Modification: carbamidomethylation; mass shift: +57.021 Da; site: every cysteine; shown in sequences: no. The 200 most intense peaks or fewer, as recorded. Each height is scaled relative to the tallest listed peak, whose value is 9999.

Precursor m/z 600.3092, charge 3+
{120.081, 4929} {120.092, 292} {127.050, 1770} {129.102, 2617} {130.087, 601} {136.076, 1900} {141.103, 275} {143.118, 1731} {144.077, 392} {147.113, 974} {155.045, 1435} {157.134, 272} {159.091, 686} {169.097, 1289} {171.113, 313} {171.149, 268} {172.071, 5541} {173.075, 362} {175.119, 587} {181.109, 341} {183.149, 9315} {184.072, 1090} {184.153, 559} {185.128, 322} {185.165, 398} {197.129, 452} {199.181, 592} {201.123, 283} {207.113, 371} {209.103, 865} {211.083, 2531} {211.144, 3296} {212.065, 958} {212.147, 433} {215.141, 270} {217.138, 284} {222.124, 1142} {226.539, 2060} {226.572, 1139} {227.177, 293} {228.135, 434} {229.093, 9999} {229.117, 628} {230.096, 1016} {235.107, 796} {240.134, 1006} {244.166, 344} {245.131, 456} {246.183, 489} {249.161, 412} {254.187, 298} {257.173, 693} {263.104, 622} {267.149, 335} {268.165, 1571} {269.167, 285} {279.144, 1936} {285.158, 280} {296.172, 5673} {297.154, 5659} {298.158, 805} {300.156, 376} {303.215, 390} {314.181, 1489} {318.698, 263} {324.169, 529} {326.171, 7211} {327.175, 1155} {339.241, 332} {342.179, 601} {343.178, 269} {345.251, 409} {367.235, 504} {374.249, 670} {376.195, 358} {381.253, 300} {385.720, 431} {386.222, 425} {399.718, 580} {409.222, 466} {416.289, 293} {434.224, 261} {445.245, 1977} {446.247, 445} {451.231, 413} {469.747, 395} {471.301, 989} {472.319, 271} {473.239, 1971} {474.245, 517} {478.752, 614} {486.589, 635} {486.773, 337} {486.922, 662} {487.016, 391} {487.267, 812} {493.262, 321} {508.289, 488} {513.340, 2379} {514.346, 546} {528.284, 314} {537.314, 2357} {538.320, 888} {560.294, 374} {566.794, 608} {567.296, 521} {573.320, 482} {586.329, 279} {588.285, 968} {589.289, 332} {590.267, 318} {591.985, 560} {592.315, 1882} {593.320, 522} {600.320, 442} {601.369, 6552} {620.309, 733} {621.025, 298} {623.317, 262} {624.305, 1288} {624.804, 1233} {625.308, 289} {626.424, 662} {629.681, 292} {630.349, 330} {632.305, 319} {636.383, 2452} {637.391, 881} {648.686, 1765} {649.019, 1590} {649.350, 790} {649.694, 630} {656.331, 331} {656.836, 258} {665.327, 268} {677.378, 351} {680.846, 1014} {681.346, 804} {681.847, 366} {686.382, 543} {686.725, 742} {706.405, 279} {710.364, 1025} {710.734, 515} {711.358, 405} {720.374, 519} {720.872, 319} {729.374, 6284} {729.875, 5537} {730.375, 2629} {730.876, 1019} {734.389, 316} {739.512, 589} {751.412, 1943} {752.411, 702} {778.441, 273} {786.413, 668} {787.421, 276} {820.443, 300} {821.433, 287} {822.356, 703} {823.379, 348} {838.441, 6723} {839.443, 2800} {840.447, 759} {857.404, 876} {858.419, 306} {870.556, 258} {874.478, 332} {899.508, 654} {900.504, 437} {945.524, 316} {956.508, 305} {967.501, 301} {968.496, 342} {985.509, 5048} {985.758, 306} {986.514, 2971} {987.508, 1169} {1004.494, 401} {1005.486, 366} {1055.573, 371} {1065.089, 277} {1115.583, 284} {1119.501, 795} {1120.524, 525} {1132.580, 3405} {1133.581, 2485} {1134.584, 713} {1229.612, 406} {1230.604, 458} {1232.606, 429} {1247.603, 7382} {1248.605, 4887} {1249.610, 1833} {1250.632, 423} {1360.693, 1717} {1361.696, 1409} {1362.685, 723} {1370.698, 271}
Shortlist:
1. GNGIPLDFFSDVYARK 99%
Modified residues: none; Theoretical neutral mass: 1797.9050 Da; Bonds covered: 14 of 15; Species: Fervidobacterium pennivorans; Observed mass: 1797.906 Da
Ion assignments:
y1+	147.11
y2+	303.22
y3+	374.25
y4+	537.31
y5+	636.38
y5++	318.70
y6+	751.41
y7+	838.44
y8+	985.51
y8++	493.26
y9+	1132.58
y9++	566.79
y10+	1247.60
y10++	624.31
y11+	1360.69
y11++	680.85
y12++	729.37
b2+	172.07
b3+	229.09
b4+	342.18
y1-H2O+	129.10
y1-NH3+	130.09
y6-NH3+	734.39
y8-H2O+	967.50
y12-H2O++	720.37
b2-NH3+	155.05
b3-H2O+	211.08
b3-NH3+	212.07
b4-H2O+	324.17
a2+	144.08
a4+	314.18
internal GI-CO	143.12
internal GI	171.11
internal IP-CO	183.15
internal LD-CO	201.12
internal FS-CO	207.11
internal IP	211.14
internal LD	229.12
internal FS	235.11
internal DF	263.10
internal GIP	268.17
internal NGI	285.16
internal PLD	326.17
internal PLDF	473.24
internal PLDFF	620.31
imm(F)	120.08
imm(Y)	136.08
b2+ iso1	173.08
internal IP-CO iso1	184.15
internal IP iso1	212.15
b3+ iso1	230.10
internal GIP iso1	269.17
internal PLD iso1	327.18
internal PLDF iso1	474.25
y4+ iso1	538.32
y9++ iso1	567.30
y10++ iso1	624.80
y10++ iso2	625.31
y5+ iso1	637.39
y11++ iso1	681.35
y11++ iso2	681.85
y12-H2O++ iso1	720.87
y12++ iso1	729.88
y12++ iso2	730.38
y12++ iso3	730.88
y6+ iso1	752.41
y7+ iso1	839.44
y7+ iso2	840.45
y8-H2O+ iso1	968.50
y8+ iso1	986.51
y9+ iso1	1133.58
y9+ iso2	1134.58
y10+ iso1	1248.61
y10+ iso2	1249.61
y11+ iso1	1361.70

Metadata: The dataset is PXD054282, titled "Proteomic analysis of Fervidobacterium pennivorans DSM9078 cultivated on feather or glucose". Sample organism: Fervidobacterium pennivorans DSM 9078. The sample: strain: DSM 9078; genome: CP003260. For digestion, trypsin was used. Data acquired on Orbitrap Exploris 480.